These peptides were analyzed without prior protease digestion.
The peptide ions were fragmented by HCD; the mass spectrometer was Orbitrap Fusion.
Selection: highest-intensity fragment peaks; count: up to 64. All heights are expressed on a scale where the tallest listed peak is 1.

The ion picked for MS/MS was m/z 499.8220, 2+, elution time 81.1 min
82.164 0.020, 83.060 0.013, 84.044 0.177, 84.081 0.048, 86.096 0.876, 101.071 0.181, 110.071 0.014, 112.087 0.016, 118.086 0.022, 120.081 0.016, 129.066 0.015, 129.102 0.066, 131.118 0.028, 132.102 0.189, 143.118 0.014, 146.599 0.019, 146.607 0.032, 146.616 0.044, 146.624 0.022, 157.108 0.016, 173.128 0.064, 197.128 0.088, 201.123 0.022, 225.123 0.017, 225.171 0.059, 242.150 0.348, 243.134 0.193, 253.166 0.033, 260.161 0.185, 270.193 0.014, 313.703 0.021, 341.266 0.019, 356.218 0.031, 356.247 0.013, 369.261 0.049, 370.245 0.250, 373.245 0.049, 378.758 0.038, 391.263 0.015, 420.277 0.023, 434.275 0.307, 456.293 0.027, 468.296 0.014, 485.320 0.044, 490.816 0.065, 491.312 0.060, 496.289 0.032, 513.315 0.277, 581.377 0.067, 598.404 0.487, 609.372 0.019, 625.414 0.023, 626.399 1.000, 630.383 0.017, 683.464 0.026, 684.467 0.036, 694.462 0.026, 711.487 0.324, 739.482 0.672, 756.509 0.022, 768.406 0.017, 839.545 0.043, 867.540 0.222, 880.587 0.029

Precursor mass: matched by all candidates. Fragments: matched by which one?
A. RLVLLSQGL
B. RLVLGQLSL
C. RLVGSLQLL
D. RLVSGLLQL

Which one? D, RLVSGLLQL. Matched b and y ions: 6 for A, 6 for B, 10 for C and 14 for D.

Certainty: 99%
Marked peaks: 132.10 y1 | 260.16 y2 | 373.25 y3 | 630.38 y6 | 270.19 b2 | 369.26 b3 | 456.29 b4 | 513.32 b5 | 626.40 b6 | 313.70 b6 2+ | 739.48 b7 | 370.25 b7 2+ | 867.54 b8 | 434.28 b8 2+ | 242.15 y2-H2O | 243.13 y2-NH3 | 356.22 y3-NH3 | 253.17 b2-NH3 | 496.29 b5-NH3 | 609.37 b6-NH3 | 341.27 a3 | 485.32 a5 | 598.40 a6 | 711.49 a7 | 839.55 a8 | 490.82 parent-H2O 2+ | 491.31 parent-NH3 2+ | 84.04 Q-NH3 immonium | 86.10 L/I immonium | 101.07 Q immonium | 112.09 R-NH3 immonium